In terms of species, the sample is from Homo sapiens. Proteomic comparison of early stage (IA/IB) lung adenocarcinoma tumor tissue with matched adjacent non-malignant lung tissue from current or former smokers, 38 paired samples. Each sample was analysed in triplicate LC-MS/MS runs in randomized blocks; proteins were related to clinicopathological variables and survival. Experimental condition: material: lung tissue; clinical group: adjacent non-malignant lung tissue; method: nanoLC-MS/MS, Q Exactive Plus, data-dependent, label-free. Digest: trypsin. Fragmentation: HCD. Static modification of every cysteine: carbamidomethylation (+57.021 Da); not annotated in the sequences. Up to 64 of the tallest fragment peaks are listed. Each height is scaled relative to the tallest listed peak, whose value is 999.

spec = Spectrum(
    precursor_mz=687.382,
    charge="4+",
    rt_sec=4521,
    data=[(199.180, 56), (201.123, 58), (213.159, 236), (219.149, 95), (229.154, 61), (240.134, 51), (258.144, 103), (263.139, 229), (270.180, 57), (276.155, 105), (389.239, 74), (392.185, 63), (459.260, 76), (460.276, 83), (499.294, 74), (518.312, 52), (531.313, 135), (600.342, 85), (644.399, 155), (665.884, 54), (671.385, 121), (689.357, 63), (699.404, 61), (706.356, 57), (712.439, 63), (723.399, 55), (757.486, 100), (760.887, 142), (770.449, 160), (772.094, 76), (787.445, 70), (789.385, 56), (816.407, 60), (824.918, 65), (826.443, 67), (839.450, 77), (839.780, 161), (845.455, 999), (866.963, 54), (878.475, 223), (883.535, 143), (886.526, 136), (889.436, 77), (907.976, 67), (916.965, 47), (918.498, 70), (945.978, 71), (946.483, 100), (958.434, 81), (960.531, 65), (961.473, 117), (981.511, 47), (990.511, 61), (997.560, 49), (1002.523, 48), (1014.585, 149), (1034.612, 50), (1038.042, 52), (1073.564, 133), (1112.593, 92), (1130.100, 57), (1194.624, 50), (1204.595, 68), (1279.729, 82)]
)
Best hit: LVGYLDRNLEKN(deam)STKQEILAALEK (98%)
Formula: C121H204N32O40; Monoisotopic mass: 2745.4913 Da; Explained intensity: 46%; Bond coverage: 15 of 23; From protein: Prosaposin (PSAP, P07602); Location: 415-438; Species: Homo sapiens
Annotated peaks: 845.455 = y22+++, 213.159 = b2, 878.475 = y23+++, 644.399 = y6, 1014.585 = y9, 886.526 = y8, 531.313 = y5, 276.155 = y2, 258.144 = y2-H2O, 757.486 = y7, 460.276 = y4, 772.094 = y20+++, 389.239 = y3, 787.445 = y14++, 826.443 = y21+++, 392.185 = YLD internal, 270.180 = b3, 723.399 = y13++, 866.963 = b15++, 665.884 = y12++, 997.560 = y9-NH3